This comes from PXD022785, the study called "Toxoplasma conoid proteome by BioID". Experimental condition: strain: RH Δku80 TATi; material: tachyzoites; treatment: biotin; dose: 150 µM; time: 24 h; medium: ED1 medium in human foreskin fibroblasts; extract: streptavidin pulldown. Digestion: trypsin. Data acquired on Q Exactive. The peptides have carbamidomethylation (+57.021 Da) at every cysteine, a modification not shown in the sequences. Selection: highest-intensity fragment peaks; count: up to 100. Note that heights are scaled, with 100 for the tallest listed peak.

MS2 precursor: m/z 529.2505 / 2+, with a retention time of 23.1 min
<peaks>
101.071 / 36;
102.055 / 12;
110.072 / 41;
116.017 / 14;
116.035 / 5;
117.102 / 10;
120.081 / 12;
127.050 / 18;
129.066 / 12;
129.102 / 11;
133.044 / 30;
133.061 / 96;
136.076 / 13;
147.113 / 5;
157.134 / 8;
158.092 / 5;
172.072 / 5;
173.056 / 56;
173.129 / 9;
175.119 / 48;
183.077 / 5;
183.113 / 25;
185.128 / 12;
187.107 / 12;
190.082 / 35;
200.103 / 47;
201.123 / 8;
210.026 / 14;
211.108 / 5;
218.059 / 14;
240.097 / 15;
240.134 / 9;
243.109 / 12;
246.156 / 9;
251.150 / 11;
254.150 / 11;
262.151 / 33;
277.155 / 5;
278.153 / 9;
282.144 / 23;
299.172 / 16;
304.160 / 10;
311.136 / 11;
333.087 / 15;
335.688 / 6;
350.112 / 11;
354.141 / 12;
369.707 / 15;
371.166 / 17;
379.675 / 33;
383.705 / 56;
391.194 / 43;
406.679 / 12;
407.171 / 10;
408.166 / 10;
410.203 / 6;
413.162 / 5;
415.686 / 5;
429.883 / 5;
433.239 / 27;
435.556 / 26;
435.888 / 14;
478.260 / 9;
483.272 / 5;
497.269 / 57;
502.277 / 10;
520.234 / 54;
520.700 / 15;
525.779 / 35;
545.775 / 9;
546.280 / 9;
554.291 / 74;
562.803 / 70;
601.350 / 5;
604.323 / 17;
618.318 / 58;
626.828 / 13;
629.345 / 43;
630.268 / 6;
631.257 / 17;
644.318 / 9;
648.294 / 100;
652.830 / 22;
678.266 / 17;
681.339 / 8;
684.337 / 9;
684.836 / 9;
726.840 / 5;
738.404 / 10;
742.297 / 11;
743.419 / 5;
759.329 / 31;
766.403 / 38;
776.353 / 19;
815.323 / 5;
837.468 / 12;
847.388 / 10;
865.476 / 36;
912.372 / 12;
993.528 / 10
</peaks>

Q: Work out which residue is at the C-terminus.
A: The residue is arginine (R).

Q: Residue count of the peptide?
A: The peptide is 9 residues long.

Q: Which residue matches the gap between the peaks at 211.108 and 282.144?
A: With a residue mass of 71.037, alanine (A) matches the gap of 71.036.

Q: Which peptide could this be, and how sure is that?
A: [Gln->pyro-Glu]-QVAQQESER
Estimated probability: 99%
Alternatives: nothing close

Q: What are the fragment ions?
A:
175.119  y1
304.160  y2
391.194  y3
520.234  y4
648.294  y5
776.353  y6
847.388  y7
211.108  b2
282.144  b3
410.203  b4
158.092  y1-NH3
759.329  y6-NH3
379.675  y6-H2O 2+
415.686  y7-NH3 2+
183.113  a2
254.150  a3
299.172  int. VAQ
101.071  immonium Q
102.055  immonium E

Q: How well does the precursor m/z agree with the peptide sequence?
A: Referenced to the computed m/z of 529.2491, the error is +2.7 ppm.

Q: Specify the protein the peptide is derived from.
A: Prohibitin (BN1205_103680, B9PP22), residues 187 to 195.

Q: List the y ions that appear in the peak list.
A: y1, y2, y3, y4, y5, y6 and y7.

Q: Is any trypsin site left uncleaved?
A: Missed cleavages: none.